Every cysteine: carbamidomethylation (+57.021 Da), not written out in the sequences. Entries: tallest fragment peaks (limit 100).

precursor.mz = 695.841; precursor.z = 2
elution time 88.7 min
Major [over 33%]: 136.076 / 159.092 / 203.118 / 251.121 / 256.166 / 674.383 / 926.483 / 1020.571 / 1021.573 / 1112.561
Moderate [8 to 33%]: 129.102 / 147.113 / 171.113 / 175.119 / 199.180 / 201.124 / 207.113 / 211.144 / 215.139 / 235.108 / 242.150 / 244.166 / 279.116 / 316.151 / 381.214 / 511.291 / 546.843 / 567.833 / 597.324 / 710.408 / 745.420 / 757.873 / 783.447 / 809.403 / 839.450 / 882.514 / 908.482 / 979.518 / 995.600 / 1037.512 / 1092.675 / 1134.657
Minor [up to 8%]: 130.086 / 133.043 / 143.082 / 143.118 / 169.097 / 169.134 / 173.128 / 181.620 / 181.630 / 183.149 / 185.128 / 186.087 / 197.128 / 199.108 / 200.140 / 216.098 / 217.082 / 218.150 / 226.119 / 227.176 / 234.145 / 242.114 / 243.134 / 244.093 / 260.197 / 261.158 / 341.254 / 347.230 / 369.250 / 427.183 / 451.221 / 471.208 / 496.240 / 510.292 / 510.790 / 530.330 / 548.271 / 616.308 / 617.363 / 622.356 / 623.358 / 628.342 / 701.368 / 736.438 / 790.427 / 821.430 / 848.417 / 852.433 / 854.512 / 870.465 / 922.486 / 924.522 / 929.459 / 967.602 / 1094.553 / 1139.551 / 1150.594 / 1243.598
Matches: {"FMWSEISYLSK": "firm, 99%"}
Theoretical neutral mass: 1389.6639 Da
Share of listed intensity explained: 27%
Cleavages seen: 10 of 10
Order not fixed by the main ion series: none
Matched peaks: y_1-H2O = 129.102, y_1-NH3 = 130.086, Imm-Y = 136.076, y_1 = 147.113, Imm-W = 159.092, y_2 = 234.145, a_2 = 251.121, b_2 = 279.116, y_3 = 347.230, internal SYLS = 451.221, y_4 = 510.292, y_9-NH3^2 = 548.271, y_5 = 597.324, y_6 = 710.408, y_7 = 839.450, y_8 = 926.483, y_9-H2O = 1094.553, y_9 = 1112.561, y_10 = 1243.598
Probable second peptide in the scan: AAILPTSIFLTNK [z=2] - b_2 = 143.082, b_3 = 256.166, y_2 = 261.158, b_4 = 369.250, y_5 = 622.356, y_9 = 1020.571

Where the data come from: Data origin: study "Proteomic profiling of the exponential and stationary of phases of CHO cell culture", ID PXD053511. The sample analysed here came from Cricetulus griseus. Proteolysis: trypsin. Run on Orbitrap Eclipse, fragmented with HCD.